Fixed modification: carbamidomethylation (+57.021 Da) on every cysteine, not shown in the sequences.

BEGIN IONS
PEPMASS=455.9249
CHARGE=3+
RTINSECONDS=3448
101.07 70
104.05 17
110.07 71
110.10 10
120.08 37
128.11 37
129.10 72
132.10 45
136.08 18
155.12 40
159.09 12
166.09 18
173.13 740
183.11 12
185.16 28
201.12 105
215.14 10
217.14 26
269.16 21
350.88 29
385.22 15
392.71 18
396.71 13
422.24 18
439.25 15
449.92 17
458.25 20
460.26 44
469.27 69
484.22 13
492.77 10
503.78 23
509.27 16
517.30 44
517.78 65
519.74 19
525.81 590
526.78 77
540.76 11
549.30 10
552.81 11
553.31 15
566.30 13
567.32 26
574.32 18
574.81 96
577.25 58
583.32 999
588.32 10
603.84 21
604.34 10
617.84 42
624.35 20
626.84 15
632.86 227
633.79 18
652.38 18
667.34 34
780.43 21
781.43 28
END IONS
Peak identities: 132.10: y1; 269.16: y2; 652.38: y6; 781.43: y7; 469.27: y8^2+; 525.81: y9^2+; 350.88: y9^3+; 583.32: y10^2+; 632.86: y11^2+; 422.24: y11^3+; 201.12: b2; 492.77: b9^2+; 549.30: b10^2+; 617.84: b11^2+; 460.26: y8-H2O^2+; 517.30: y9-NH3^2+; 574.32: y10-H2O^2+; 574.81: y10-NH3^2+; 624.35: y11-NH3^2+; 183.11: b2-H2O; 173.13: a2; 449.92: prec-H2O^3+; 385.22: internal N[Deamidated]LR; 110.07: immonium H
Match: TVN[Deamidated]LREGGRLHL (99%)
Modifications: deamidation on N3 | Elemental formula: C58H100N20O18 | Intensity explained: 78% | Bond coverage: 9 of 11 | Source protein: Pleckstrin homology domain-containing family B member 1 (PLEKHB1, Q9UF11) | Protein positions: 97-108 | Species: Homo sapiens | Neutral mass: 1364.753 Da | Residues whose order the peaks leave open: G7-R9

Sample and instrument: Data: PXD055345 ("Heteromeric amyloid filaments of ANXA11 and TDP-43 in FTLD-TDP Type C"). The sample analysed here came from Homo sapiens. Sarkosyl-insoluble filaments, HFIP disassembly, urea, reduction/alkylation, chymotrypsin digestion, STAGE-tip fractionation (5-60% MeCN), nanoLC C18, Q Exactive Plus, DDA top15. Sample conditions: material: prefrontal cortex, sarkosyl-insoluble filament extract; clinical group: FTLD-TDP type C; extract: sarkosyl-insoluble, chymotrypsin digest; fraction: 3. Digestion was done with chymotrypsin. The peptide ions were fragmented by HCD; the mass spectrometer was Q Exactive Plus.